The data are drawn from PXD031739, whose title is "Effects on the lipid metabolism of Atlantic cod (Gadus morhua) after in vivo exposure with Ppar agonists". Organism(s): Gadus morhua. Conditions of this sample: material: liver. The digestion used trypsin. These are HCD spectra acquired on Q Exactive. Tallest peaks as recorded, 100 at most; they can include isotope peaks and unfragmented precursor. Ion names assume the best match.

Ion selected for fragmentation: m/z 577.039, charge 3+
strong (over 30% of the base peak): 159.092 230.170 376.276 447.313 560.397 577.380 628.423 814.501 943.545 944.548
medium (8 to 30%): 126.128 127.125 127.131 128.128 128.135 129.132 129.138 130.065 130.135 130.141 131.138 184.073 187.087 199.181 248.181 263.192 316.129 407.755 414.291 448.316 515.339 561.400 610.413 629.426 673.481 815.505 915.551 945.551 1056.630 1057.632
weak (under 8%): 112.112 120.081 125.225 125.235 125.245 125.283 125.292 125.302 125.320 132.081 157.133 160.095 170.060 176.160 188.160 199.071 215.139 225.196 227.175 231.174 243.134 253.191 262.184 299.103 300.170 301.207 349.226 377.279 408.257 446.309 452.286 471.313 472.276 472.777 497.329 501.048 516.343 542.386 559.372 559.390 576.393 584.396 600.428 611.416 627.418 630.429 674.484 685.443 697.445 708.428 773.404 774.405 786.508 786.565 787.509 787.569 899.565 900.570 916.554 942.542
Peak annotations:
y1 +K(+229.16) 376.276
y2 +A 447.313
y3 +L 560.397
y4 +L 673.481
y5 +L 786.565
b1 +(+229.16)-A 301.207
b2 +L 414.291
b3 +T 515.339
b4 +L 628.423
b5 +W 814.501
b6 +E 943.545
b7 +L 1056.630
y3-H2O 542.386
b3-H2O 497.329
b4-H2O 610.413
a4 600.428
a5 786.508
a6 915.551
LL-CO internal 199.181
LT internal 215.139
LL internal 227.175
EL internal 243.134
LW internal 300.170
WE internal 316.129
immonium W 159.092
intact tag 230.170
reporter ion 126.128
reporter ion 127.125
reporter ion 127.131
reporter ion 128.128
reporter ion 128.135
reporter ion 129.132
reporter ion 129.138
reporter ion 130.135
reporter ion 130.141
reporter ion 131.138
immonium W M+1 160.095
intact tag M+1 231.174
y1 M+1 377.279
y2 M+1 448.316
b3 M+1 516.343
y3 M+1 561.400
b4-H2O M+1 611.416
b4 M+1 629.426
b4 M+2 630.429
y4 M+1 674.484
a5 M+1 787.509
y5 M+1 787.569
b5 M+1 815.505
a6 M+1 916.554
b6 M+1 944.548
b6 M+2 945.551
b7 M+1 1057.632
Putative peptide: (+229.16)-ALTLWELLLAK(+229.16), 0.99
Modifications: a TMT 6/10/11-plex tag on the N-terminus and a TMT 6/10/11-plex tag on K11
Molecular formula: C78[13C]8H143N15[15N]2O19
Matched intensity: 81%
Cleavages seen: 10 of 10
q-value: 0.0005
Organism: Gadus morhua
Observed mass: 1728.095 Da
Order not shown by the fragments: none